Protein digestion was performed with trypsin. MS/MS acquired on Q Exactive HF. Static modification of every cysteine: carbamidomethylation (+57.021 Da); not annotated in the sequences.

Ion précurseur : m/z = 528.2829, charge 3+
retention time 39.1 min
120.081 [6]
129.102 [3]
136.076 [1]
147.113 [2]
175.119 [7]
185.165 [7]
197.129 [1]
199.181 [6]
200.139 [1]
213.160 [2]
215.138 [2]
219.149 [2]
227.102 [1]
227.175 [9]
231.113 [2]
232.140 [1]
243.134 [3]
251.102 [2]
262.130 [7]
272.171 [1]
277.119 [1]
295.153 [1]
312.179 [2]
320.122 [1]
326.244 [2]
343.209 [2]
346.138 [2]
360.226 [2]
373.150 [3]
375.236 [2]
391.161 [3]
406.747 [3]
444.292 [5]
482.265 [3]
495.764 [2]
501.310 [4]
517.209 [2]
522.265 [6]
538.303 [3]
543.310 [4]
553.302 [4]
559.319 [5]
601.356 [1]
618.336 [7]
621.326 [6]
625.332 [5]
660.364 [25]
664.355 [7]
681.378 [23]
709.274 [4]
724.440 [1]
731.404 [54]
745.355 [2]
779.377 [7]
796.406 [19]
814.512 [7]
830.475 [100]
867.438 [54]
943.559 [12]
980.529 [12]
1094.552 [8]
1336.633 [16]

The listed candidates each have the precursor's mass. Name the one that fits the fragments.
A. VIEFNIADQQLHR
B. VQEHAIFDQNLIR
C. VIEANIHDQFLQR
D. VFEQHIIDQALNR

Pick A, VIEFNIADQQLHR.

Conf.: 0.99
Assigned peaks:
- 120.08: imm. F
- 175.12: y1
- 185.17: a2
- 213.16: b2
- 295.15: y2-NH3
- 312.18: y2
- 373.15: EFN-H2O internal
- 391.16: EFN internal
- 621.33: y10 2+
- 664.36: y5-NH3
- 681.38: y5
- 779.38: y6-NH3
- 796.41: y6
- 867.44: y7
- 980.53: y8
Looks chimeric with: ILVATDLVGR, charge 2, m/z 528.82; its peaks: b2 227.18, y2 232.14, b3 326.24, y4 444.29, y5 559.32, y6 660.36, y7 731.40, y8 830.48, y9 943.56